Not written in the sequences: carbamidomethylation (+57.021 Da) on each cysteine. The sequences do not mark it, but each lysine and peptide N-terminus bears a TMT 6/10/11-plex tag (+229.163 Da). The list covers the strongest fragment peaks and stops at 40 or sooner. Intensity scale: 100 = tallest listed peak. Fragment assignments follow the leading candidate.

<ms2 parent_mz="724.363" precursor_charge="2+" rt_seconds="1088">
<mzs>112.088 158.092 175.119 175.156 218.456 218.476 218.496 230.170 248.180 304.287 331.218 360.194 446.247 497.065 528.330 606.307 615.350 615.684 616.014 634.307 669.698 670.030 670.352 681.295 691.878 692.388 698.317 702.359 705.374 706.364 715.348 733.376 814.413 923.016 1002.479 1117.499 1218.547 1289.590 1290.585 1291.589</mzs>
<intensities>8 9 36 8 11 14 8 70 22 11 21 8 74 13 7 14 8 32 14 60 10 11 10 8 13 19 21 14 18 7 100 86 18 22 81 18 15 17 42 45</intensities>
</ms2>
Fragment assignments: y_1 +R (175.119), y_3 +QG (360.194), y_7 (715.348), y_8 +V (814.413), y_10 +GM (1002.479), y_11 +D (1117.499), b_1 +T (331.218), b_2 +D (446.247), b_4 +GM (634.307), b_5 +V (733.376), y_1-NH3 (158.092), y_7-NH3 (698.317), R-NH3 immonium (112.088), cleaved tag (230.170)
Putative IDs: {"TDGMVPGSNQGR": "99%"}
Mods: only the fixed ones | Intensity explained: 60% | Bonds covered: 6 of 11 | From protein: Exonuclease 3'-5' domain-containing protein 2 (Exd2, B2GUW4) | Stretches of unproven order: G3-M4, P6-N9, Q10-G11

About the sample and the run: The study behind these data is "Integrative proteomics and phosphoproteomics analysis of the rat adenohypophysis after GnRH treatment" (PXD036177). The sample derives from Rattus norvegicus. Proteolysis was carried out with trypsin. Measured on Q Exactive HF (HCD).